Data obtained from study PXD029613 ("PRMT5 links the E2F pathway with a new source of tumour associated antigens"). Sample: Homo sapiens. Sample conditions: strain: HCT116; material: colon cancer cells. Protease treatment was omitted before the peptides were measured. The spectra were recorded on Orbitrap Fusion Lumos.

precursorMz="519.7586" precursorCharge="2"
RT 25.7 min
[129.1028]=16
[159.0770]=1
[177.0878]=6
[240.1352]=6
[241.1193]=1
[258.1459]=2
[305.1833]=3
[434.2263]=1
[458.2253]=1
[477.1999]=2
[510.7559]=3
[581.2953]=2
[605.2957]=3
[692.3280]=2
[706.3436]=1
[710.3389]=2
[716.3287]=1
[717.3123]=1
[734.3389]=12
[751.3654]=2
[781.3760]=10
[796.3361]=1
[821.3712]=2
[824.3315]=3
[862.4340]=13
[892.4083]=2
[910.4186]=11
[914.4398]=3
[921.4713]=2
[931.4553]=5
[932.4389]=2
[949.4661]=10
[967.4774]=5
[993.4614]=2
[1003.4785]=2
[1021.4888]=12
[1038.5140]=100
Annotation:
177.0878 → y2 +SA
305.1833 → y3 +K
434.2263 → y4 +E
581.2953 → y5 +F
710.3389 → y6 +E
781.3760 → y7 +A
910.4186 → y8 +E
258.1459 → b2 +KE
458.2253 → b4 +AE
605.2957 → b5 +F
734.3389 → b6 +E
862.4340 → b7 +K
949.4661 → b8 +S
159.0770 → y2-H2O
692.3280 → y6-H2O
892.4083 → y8-H2O
240.1352 → b2-H2O
241.1193 → b2-NH3
716.3287 → b6-H2O
717.3123 → b6-NH3
931.4553 → b8-H2O
932.4389 → b8-NH3
706.3436 → a6
921.4713 → a8
510.7559 → precursor-H2O^2
1038.5140 → precursor
477.1999 → int. EAEF
Assignment: KEAEFEKSA [99%]
Formula: C45H71N11O17 | Calculated monoisotopic mass: 1037.5029 Da | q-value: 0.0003 | Protein: HMG box transcription factor BBX (BBX, Q8WY36) | Protein positions: 352-360 | Precursor neutral mass: 1037.503 Da | Stretches of unproven order: none